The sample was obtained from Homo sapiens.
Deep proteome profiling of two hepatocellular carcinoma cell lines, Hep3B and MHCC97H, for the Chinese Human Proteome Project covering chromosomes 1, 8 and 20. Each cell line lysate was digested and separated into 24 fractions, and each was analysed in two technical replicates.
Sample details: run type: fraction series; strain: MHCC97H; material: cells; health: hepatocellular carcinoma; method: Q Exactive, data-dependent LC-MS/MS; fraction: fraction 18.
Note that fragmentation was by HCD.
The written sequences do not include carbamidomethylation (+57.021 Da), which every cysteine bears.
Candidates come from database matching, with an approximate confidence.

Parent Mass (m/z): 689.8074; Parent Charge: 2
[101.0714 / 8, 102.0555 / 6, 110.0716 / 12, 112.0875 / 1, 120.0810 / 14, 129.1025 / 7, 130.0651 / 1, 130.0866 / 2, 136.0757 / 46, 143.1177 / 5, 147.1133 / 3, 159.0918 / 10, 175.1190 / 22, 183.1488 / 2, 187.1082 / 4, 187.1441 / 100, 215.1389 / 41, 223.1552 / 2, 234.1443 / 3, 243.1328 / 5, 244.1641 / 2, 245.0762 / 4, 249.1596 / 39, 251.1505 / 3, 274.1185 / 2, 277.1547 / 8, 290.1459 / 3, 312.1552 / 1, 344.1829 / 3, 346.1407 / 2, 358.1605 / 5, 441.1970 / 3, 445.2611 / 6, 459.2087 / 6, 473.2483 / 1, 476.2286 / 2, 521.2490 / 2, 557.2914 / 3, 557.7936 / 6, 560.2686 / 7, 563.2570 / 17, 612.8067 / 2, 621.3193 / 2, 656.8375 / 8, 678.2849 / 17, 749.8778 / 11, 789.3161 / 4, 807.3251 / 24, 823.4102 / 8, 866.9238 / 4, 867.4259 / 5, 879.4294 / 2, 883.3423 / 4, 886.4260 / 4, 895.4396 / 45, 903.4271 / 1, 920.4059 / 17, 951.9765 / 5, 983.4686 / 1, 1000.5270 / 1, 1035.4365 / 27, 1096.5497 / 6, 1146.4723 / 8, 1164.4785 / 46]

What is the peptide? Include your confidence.
1. TLEDLEDSWDR, 99%

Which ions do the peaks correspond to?
175.1190 = y1 +R, 290.1459 = y2 +D, 476.2286 = y3 +W, 563.2570 = y4 +S, 678.2849 = y5 +D, 807.3251 = y6 +E, 920.4059 = y7 +L, 1035.4365 = y8 +D, 1164.4785 = y9 +E, 215.1389 = b2 +TL, 344.1829 = b3 +E, 459.2087 = b4 +D, 789.3161 = y6-H2O, 1146.4723 = y9-H2O, 441.1970 = b4-H2O, 187.1441 = a2, 243.1328 = int LE, 245.0762 = int ED, 274.1185 = int SW, 358.1605 = int LED, 102.0555 = immonium E, 112.0875 = immonium R-NH3, 159.0918 = immonium W

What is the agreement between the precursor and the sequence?
Calculated m/z 689.8097 implies an error of -3.3 ppm.

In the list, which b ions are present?
b2, b3 and b4.

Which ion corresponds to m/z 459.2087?
Identity of m/z 459.2087: b4 - the first 4 residues (TLED), charge 1+.

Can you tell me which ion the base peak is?
m/z 187.1441 is assigned as a2, that is, the first 2 residues (TL), charge 1+, minus CO.